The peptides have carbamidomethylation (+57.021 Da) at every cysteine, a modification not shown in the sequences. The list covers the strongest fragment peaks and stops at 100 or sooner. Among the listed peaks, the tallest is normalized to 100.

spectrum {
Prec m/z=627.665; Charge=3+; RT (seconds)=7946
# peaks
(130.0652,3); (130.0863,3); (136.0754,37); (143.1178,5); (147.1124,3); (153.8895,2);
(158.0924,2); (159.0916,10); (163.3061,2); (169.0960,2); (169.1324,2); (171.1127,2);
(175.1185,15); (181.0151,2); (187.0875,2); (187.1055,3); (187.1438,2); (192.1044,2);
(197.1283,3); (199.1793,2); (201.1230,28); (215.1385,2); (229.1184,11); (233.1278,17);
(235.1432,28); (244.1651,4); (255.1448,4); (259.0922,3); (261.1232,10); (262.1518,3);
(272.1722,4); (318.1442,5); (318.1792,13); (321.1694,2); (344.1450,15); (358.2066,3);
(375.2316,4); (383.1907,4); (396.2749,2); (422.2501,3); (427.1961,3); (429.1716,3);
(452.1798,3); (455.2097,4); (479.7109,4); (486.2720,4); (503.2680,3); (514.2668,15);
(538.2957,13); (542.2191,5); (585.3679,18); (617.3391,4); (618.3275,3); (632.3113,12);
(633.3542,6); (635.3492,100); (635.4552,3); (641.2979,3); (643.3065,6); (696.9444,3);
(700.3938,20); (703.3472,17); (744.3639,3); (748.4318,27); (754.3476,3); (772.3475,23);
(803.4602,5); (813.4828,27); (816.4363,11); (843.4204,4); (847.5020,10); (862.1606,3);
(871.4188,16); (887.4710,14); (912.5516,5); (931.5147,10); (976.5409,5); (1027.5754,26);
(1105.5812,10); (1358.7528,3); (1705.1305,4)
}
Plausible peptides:
#1 YVPYGPVEEVLPYLSR | 0.99
Modified residues: none
Molecular formula: C90H133N19O25
Explained intensity: 43%
Cleavages seen: 9 of 15
Interpreted peaks: {"175.1185": "y1", "262.1518": "y2", "375.2316": "y3", "538.2957": "y4", "635.3492": "y5", "318.1792": "y5++", "748.4318": "y6", "847.5020": "y7", "976.5409": "y8", "1105.5812": "y9", "158.0924": "y1-NH3", "358.2066": "y3-NH3", "617.3391": "y5-H2O", "618.3275": "y5-NH3", "235.1432": "a2", "318.1442": "int PYG", "383.1907": "int GPVE", "455.2097": "int PVEE", "514.2668": "int PYGPV", "643.3065": "int PYGPVE", "136.0754": "immonium Y"}

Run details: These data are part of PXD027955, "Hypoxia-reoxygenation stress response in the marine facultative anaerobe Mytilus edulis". Material from Mytilus edulis was analysed. Experimental condition: material: digestive gland mitochondria; extract: phosphoprotein enrichment; treatment: normoxic control. Enzymatic digestion was performed using trypsin. Instrument used: Q Exactive.